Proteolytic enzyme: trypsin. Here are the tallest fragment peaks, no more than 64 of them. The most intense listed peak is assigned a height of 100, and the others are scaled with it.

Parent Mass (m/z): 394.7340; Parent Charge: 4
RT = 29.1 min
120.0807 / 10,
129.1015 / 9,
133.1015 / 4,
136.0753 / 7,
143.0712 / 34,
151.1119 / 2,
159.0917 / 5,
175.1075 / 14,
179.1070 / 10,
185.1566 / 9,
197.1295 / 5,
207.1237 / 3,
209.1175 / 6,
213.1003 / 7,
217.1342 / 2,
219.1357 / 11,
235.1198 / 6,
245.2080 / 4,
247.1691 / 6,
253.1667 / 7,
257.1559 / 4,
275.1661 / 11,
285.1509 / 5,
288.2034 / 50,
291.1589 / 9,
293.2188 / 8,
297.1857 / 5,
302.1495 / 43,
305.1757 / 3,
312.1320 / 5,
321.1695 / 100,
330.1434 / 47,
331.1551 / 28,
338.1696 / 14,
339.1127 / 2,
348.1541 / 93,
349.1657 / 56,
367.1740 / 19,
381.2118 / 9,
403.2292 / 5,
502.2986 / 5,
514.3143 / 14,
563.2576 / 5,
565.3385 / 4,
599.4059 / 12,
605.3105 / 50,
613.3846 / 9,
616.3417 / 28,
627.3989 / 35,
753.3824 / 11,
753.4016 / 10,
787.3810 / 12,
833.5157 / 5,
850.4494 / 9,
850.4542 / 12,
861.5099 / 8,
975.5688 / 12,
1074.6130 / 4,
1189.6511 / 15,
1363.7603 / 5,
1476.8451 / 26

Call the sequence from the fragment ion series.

Precursor neutral mass is 1574.907 Da (m/z 394.7340, charge state 4+).

y fragments, read from the C-terminus, starting with one water and one proton (19.018):
y2 288.2034: +269.1856 = a gap that may be L/I + R (this step gives no order)
y3 403.2292: +115.0258 = D
y4 502.2986: +99.0694 = V
y5 616.3417: +114.0431 = N
y6 753.4016: +137.0599 = H
y7 850.4542: +97.0526 = P
y(n) 1363.7603: +513.3061 = an unread stretch
y(n) 1476.8451: +113.0848 = L/I
From the last y ion to the intact peptide (MH+): 99.07 = V

b ladder (N-terminus first), start = proton (1.007):
b(n) 613.3846: +612.3773 = an unread stretch
b(n) 1074.6130: +461.2284 = an unread stretch

The complement of y 1363.7603 lies 400.22 from b 613.3846: an unread stretch
The complement of y 850.4542 lies 113.08 from b 613.3846: L/I

Result: VL{400.22}LPHNVD{269.1856}, incomplete where a mass is shown. Leu and Ile weigh the same, so both are written L.

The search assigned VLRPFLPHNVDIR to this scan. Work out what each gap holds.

- RPF: calculated 400.222, observed 400.22
- IR: calculated 269.185, observed 269.1856
Whole peptide: calculated 1574.905 Da, measured 1574.907.

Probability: 99%
Annotated peaks:
Imm-F	120.0807
y2	288.2034
y3	403.2292
y4	502.2986
b5	613.3846
y5	616.3417
y6	753.4016
y7	850.4542
b9	1074.6130
y10-H2O	1189.6511
y11	1363.7603
y12	1476.8451